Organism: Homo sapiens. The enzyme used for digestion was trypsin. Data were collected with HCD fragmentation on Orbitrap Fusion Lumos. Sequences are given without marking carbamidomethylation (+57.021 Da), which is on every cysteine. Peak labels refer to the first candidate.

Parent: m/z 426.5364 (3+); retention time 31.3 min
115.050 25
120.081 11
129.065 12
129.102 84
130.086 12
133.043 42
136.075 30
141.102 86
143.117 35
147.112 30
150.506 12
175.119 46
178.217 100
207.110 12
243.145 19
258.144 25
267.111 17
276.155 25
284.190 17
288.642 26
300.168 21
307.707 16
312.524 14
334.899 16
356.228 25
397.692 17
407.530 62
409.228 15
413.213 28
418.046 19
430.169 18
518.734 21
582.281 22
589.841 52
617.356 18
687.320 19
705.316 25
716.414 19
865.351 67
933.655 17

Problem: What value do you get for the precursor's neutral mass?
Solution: 1276.587 Da, where the mass equals 3 times (m/z − 1.00728).

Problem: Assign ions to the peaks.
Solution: 147.112 y1, 276.155 y2, 413.213 y3, 207.110 y3²⁺, 288.642 y4²⁺, 705.316 y5, 865.351 y6, 300.168 b2, 129.102 y1-H2O, 130.086 y1-NH3, 258.144 y2-H2O, 430.169 int. EYH, 133.043 C(cam) immonium, 136.075 Y immonium

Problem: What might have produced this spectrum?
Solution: K[GG]GICEYHEK, probability 0.99

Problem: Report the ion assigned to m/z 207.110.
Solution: The ion observed at m/z 207.110 is y3²⁺. It represents the last 3 residues (HEK), charge 2+.

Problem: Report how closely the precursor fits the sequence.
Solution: The computed m/z is 426.5363; the error is therefore +0.3 ppm.